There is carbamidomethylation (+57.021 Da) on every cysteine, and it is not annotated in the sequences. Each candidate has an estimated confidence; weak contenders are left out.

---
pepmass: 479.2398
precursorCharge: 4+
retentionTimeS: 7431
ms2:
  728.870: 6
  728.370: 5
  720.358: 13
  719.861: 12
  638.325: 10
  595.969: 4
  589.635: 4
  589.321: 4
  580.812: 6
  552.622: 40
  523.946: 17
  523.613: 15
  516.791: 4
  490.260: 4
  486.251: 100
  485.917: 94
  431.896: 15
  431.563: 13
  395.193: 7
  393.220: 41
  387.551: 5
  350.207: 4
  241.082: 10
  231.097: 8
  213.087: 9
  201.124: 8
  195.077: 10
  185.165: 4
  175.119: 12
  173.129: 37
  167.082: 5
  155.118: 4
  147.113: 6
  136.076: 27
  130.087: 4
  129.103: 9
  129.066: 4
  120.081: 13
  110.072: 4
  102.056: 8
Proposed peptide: EESIYDEFVRRSVER
Est. probability: 98%
Not ruled out: none found
PTMs: none | Elemental formula: C82H128N24O29 | Calculated monoisotopic mass: 1912.9279 Da | Residues the ladder does not order: F8-R11, S12-E14
Annotated peaks: 102.056: a1 | 120.081: imm. F | 136.076: imm. Y | 173.129: SI-CO internal | 175.119: y1 | 201.124: SI internal | 231.097: a2 | 241.082: b2-H2O | 350.207: y8 3+ | 393.220: y9 3+ | 431.563: y10 3+ | 431.896: y10 3+ iso1 | 485.917: y11 3+ | 486.251: y11 3+ iso1 | 490.260: y4 | 523.613: y12 3+ | 523.946: y12 3+ iso1 | 552.622: y13 3+ | 580.812: y9-NH3 2+ | 589.321: y9 2+ | 638.325: y10-NH3 2+ | 719.861: y11-NH3 2+ | 720.358: y11-NH3 2+ iso1 | 728.370: y11 2+ | 728.870: y11 2+ iso1

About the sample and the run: In terms of species, the sample is from Homo sapiens. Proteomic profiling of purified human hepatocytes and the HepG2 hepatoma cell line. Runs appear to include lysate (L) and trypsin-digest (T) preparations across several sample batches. Conditions of this sample: method: Q Exactive, LC-MS/MS. Fragment ions were generated by HCD.